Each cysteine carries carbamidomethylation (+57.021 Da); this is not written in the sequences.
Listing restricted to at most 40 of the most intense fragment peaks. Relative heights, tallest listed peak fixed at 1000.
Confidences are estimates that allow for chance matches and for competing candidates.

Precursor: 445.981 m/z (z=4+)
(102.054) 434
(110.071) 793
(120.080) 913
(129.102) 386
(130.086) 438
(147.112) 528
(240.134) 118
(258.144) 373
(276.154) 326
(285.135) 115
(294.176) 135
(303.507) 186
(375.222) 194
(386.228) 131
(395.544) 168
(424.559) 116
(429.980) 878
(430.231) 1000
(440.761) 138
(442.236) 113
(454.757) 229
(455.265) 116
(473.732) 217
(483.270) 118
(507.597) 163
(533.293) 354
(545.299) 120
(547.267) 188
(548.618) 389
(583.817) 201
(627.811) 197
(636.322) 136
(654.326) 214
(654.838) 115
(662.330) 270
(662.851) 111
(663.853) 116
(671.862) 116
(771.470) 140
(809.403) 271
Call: M(+15.99)IRSAIFHFESAVEK
Conf.: 0.99
PTMs: oxidation on M1
Monoisotopic mass: 1779.8978 Da
Backbone bonds with an ion: 10 of 14
Protein: Antiviral innate immune response effector IFIT1 (IFIT1, P09914)
Location: 321-335
Order not fixed by the main ion series: R3-I6, S11-A12
Fragment assignments:
(102.054) 434 [Imm-E]
(110.071) 793 [Imm-H]
(120.080) 913 [Imm-F]
(129.102) 386 [y1-H2O]
(130.086) 438 [y1-NH3]
(147.112) 528 [y1]
(240.134) 118 [?]
(258.144) 373 [y2-H2O]
(276.154) 326 [y2]
(285.135) 115 [int. FH]
(294.176) 135 [?]
(303.507) 186 [?]
(375.222) 194 [y3]
(386.228) 131 [?]
(395.544) 168 [?]
(424.559) 116 [?]
(429.980) 878 [precursor-CH4SO^4]
(430.231) 1000 [precursor-CH4SO^4 iso1]
(440.761) 138 [?]
(442.236) 113 [?]
(454.757) 229 [?]
(455.265) 116 [?]
(473.732) 217 [y8^2]
(483.270) 118 [?]
(507.597) 163 [y13^3]
(533.293) 354 [y5]
(545.299) 120 [y14^3]
(547.267) 188 [y9^2]
(548.618) 389 [?]
(583.817) 201 [?]
(627.811) 197 [?]
(636.322) 136 [?]
(654.326) 214 [?]
(654.838) 115 [?]
(662.330) 270 [y6]
(662.851) 111 [?]
(663.853) 116 [?]
(671.862) 116 [?]
(771.470) 140 [?]
(809.403) 271 [y7]

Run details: organism=Homo sapiens. Proteolytic enzyme: trypsin. Fragmentation method: HCD.